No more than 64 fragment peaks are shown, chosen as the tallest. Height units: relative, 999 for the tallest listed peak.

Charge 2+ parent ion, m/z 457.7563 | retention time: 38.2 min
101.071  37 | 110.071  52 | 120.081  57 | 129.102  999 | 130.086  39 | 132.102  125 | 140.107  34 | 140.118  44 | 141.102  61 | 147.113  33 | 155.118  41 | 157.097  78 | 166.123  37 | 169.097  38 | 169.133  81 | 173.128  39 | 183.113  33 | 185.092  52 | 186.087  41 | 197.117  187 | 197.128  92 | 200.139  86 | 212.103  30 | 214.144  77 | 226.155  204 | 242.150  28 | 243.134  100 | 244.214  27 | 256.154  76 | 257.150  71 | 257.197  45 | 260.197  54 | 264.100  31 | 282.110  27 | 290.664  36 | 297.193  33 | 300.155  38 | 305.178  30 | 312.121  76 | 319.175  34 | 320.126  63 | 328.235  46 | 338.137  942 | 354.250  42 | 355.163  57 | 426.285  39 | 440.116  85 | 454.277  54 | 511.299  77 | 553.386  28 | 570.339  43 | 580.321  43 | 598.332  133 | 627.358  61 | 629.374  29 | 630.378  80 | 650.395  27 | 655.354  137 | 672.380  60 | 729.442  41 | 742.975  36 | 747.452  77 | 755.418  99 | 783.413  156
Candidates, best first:
* RPSLGSGQL (very strong, 99%)
PTMs: none
Calculated monoisotopic mass: 913.4981 Da
Error: -0.1 ppm
Explained intensity: 23%
Backbone bonds with an ion: 5 of 8
From protein: T-cell surface glycoprotein CD1c (CD1C, P29017)
Position in protein: 213-221
Observed mass: 913.498 Da
Order not fixed by the main ion series: R1-L4
Peak assignments:
- 101.07: Imm-Q
- 132.10: y1
- 242.15: y2-H2O
- 243.13: y2-NH3
- 256.15: b5^2
- 290.66: b6-H2O^2
- 300.16: y3-NH3
- 319.18: b7-H2O^2
- 426.29: a4
- 454.28: b4
- 511.30: b5
- 570.34: a6
- 580.32: b6-H2O
- 598.33: b6
- 627.36: a7
- 655.35: b7
- 755.42: a8
- 783.41: b8

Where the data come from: Source species: Homo sapiens. Protease digestion: not performed. The fragmentation method was HCD, and the measurements were made on Orbitrap Eclipse.